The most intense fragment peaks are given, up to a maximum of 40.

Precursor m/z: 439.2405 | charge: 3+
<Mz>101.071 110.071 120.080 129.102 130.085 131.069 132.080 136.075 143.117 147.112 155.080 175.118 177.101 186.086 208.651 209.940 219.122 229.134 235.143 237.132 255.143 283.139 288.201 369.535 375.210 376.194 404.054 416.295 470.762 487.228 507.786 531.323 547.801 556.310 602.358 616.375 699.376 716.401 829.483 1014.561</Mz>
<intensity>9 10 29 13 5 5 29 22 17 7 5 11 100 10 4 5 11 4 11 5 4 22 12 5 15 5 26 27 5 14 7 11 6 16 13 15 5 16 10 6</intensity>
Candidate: [+57.0215]-FPGQLNADLRK
Confidence in the match: strong
Mods: carbamidomethylation on the N-terminus
Theoretical neutral mass: 1314.7044 Da
Share of listed intensity explained: 62%
Cleavages seen: 8 of 10
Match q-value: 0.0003
Fragment annotation:
ion	m/z
a1	177.101
imm. F	120.080
y3	416.295
int. PGQ	283.139
y6	716.401
y10^2+	556.310
b4	487.228
y5	602.358
y1-18	129.102
y4	531.323
y7	829.483
int. GQ	186.086
imm. Q	101.071
y9^2+	507.786
y1	147.112
y9	1014.561
y10-17^2+	547.801
y6-17	699.376
int. PG	155.080
y1-17	130.085
y8-17^2+	470.762
y3^2+	208.651

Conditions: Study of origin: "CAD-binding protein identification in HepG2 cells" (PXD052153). Sample source (organism): Homo sapiens. The sample: strain: HepG2; material: cell lysate; genotype: stable expression of FLAG-tagged CAD; treatment: pull-down with bait FLAG-CAD; extract: anti-FLAG M2 affinity purification, on-bead tryptic digest. Cleavage enzyme: trypsin. Which instrument and fragmentation? Q Exactive and HCD.